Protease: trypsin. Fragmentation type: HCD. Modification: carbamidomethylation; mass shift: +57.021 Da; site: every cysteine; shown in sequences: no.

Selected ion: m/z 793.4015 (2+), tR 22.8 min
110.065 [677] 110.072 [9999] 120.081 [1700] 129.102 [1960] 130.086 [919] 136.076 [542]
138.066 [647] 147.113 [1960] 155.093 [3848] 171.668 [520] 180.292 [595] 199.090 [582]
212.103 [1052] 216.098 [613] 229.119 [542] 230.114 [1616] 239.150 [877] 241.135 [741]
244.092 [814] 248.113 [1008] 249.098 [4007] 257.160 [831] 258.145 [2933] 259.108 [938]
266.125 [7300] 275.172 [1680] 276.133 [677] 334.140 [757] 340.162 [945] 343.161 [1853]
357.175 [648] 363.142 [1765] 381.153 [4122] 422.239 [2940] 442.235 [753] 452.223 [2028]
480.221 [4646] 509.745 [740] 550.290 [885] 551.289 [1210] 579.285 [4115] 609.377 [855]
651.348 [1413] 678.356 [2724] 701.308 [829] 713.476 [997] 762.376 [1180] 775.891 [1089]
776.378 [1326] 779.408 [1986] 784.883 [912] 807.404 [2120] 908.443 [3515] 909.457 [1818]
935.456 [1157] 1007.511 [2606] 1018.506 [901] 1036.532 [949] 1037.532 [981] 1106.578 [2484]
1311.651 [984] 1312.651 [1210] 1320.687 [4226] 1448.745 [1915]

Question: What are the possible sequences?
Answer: HQDVVVEQTQFQK
Confidence: near certain
Alternatives: nothing close

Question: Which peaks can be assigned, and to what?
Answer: 110.07 H immonium, 266.13 b2, 480.22 b4, 1320.69 y11, 381.15 b3, 579.29 b5, 249.10 b2-NH3, 908.44 y7, 422.24 y3, 258.15 y2-NH3, 678.36 b6, 1007.51 y8, 1106.58 y9, 807.40 b7, 452.22 a4, 779.41 y6, 129.10 y1-H2O, 147.11 y1, 1448.75 y12, 343.16 internal-QDV, 363.14 b3-H2O, 120.08 F immonium, 275.17 y2, 230.11 internal-QT, 651.35 y5, 1312.65 b11+i, 762.38 y6-NH3, 935.46 b8, 212.10 internal-QT-H2O, 248.11 b2-H2O, 1311.65 b11, 130.09 y1-NH3, 784.88 precursor-NH3^2, 1018.51 b9-H2O, 550.29 y4, 257.16 y2-H2O, 244.09 internal-QD, 509.75 b9-H2O^2, 276.13 internal-QF, 357.18 internal-VEQ, 216.10 internal-QD-CO, 229.12 internal-VE